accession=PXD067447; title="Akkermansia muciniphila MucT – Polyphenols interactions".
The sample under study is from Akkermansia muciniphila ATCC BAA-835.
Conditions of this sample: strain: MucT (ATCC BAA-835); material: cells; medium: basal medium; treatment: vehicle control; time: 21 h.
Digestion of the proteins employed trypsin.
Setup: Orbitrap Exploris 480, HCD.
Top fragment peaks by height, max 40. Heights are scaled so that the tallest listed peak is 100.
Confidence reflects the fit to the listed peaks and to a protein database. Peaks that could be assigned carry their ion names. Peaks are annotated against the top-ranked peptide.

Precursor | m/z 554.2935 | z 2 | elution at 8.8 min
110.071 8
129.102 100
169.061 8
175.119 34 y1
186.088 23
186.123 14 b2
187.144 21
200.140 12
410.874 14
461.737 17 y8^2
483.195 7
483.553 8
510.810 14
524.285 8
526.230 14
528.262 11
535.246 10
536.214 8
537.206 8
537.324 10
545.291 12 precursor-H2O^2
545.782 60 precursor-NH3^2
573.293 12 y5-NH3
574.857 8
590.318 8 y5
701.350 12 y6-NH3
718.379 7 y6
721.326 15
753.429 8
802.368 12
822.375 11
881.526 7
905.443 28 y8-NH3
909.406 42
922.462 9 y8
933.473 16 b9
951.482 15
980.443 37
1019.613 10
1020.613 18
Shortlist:
1. GKGFQGAMRR	probable
Intensity explained: 33%
Backbone bonds with an ion: 4 of 9
Source protein: Large ribosomal subunit protein uL3 (rplC, B2UMU0)
Location: 118-127
Measured neutral mass: 1106.572 Da
Order not fixed by the main ion series: G1-K2, G3-F4, G6-R9